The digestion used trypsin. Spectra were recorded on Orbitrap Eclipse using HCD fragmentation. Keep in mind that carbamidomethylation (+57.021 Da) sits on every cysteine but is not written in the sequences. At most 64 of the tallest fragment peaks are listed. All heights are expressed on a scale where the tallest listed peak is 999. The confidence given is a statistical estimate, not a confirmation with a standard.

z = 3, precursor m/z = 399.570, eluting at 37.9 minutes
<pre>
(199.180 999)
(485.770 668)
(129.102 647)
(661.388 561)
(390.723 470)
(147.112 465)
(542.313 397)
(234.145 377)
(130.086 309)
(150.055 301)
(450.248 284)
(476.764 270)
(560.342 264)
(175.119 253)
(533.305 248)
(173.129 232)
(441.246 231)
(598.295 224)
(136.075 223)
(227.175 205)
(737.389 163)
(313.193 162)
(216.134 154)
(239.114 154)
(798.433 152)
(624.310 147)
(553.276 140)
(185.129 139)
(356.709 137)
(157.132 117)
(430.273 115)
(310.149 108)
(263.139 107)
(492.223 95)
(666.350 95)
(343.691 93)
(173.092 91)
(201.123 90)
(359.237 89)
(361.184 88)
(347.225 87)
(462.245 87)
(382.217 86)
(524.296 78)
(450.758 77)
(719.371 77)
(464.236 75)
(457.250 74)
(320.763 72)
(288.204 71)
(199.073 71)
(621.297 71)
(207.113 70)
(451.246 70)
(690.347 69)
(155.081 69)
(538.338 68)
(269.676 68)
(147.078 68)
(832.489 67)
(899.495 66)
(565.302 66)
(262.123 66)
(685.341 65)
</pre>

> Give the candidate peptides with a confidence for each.
LLATHTAAALSK
P(correct): 0.99

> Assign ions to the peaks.
a(2) (199.180), y(10)^2 (485.770), y(1)-H2O (129.102), y(7) (661.388), y(8)-H2O^2 (390.723), y(1) (147.112), y(11)^2 (542.313), y(2) (234.145), y(1)-NH3 (130.086), y(9)^2 (450.248), y(10)-H2O^2 (476.764), y(6) (560.342), y(11)-H2O^2 (533.305), y(9)-H2O^2 (441.246), b(2) (227.175), y(2)-H2O (216.134), int. TH (239.114), int. LA (185.129), int. LA-CO (157.132), int. ATH (310.149), int. AT (173.092), y(4)-NH3^2 (201.123), y(3) (347.225), int. AT-H2O (155.081), y(9) (899.495)

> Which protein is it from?
NADH dehydrogenase [ubiquinone] flavoprotein 3, mitochondrial (Ndufv3, G3HLE5), residues 66 to 77.